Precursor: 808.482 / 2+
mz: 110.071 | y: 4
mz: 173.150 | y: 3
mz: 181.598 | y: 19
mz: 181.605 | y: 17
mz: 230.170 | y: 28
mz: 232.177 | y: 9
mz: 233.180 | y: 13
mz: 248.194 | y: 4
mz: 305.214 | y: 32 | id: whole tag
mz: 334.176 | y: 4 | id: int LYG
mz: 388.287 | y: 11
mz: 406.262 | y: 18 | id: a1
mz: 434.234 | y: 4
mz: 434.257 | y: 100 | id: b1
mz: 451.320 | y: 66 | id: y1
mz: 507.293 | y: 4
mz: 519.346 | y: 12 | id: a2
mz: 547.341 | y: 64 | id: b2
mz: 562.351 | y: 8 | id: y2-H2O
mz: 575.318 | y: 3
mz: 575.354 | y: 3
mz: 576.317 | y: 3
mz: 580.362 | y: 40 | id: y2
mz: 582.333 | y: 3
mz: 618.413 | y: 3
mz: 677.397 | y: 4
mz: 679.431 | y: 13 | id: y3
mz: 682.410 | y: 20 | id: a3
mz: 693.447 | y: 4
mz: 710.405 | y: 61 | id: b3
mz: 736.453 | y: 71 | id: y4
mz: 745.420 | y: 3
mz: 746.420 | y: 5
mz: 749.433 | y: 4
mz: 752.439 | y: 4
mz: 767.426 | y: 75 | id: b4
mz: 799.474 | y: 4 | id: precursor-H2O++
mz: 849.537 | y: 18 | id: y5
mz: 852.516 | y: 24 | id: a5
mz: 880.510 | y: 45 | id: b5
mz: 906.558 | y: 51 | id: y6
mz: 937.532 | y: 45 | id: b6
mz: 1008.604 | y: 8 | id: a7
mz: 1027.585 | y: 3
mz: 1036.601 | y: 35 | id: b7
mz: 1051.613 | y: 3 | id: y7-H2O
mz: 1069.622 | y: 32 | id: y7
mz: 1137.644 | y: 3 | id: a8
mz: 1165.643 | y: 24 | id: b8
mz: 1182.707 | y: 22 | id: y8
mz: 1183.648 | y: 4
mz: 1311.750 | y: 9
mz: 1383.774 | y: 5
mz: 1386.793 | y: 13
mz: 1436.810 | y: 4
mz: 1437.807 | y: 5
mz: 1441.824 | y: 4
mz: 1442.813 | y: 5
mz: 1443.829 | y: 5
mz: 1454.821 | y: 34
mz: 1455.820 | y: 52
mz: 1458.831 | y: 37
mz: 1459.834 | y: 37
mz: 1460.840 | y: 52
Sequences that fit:
1) (+304.21)-ELYGIGVEK(+304.21) 0.99
Chemical formula: C62[13C]14H124N12[15N]4O21
Calculated monoisotopic mass: 1614.9478 Da
Share of listed intensity explained: 68%
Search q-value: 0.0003
Source protein: Replication factor C subunit 3 (Rfc3, Q8R323)
Location: 58-66
Taxon: Mus musculus
Precursor neutral mass: 1614.949 Da

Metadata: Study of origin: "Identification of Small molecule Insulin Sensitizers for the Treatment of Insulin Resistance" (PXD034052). Species of origin: Mus musculus. The sample: multiplex: pooled TMTpro-16plex channels of mixed experimental conditions. Enzymatic digestion was performed using trypsin. Fragmentation was carried out by HCD, with Orbitrap Eclipse as the instrument.